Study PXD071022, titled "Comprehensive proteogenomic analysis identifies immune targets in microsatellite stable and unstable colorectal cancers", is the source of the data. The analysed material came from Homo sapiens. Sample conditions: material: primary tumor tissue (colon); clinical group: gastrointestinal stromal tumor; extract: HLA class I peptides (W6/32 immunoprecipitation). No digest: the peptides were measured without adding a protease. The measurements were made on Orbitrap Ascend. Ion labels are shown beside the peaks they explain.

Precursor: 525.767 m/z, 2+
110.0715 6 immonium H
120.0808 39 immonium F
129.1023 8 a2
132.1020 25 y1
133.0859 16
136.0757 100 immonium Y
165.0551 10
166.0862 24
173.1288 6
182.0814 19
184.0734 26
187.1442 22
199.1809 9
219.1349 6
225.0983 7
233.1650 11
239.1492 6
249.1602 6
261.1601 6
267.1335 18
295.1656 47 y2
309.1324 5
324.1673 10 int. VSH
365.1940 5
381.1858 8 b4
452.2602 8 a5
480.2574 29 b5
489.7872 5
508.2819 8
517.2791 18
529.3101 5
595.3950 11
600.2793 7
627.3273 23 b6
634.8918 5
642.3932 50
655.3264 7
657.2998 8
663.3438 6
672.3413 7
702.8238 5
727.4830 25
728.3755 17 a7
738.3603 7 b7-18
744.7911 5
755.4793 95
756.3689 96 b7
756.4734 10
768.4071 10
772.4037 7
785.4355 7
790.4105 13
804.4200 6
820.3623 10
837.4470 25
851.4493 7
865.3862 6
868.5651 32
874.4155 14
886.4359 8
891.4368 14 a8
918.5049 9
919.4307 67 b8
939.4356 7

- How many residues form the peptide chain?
  It has 9 residues.

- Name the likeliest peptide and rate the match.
  GVSHVFEYI
Assignment confidence: almost certain, 99%

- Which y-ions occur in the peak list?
  y1 and y2.

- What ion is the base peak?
  That peak, m/z 136.0757, is immonium Y: the immonium ion of tyrosine.

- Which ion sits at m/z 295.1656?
  m/z 295.1656, ion y2, the last 2 residues (YI), charge 1+.